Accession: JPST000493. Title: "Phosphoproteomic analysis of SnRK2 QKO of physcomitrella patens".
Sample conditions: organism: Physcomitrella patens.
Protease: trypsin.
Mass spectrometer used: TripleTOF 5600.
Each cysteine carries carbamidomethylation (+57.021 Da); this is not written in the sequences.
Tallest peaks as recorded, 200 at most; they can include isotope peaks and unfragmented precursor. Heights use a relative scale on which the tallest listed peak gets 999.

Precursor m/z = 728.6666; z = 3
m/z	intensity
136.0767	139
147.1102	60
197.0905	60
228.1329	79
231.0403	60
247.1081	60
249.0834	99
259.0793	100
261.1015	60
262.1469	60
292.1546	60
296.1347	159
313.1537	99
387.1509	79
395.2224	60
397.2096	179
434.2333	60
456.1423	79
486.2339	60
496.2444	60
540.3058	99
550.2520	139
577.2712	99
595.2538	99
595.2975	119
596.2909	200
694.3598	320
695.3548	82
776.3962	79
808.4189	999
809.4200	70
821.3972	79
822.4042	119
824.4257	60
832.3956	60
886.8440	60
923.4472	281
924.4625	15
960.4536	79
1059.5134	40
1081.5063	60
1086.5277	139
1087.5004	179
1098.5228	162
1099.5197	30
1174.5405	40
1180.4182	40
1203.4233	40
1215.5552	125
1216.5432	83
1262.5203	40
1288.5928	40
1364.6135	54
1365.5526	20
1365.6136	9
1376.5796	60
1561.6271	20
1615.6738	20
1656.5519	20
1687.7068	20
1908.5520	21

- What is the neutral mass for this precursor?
  (m/z − 1.00728) × 3 = 2182.978 Da.

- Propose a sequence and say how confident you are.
  TGHVEAVQM[Oxidation]EYDPSQVSYK - secure

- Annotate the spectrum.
  136.08 → Imm-Y
147.11 → y1
228.13 → internal VQ
296.13 → b3
397.21 → y3
577.27 → b6-H2O
694.36 → b7
808.42 → y7
809.42 → y7 isotope
822.40 → b8
923.45 → y8
1086.53 → y9
1215.56 → y10
1376.58 → b12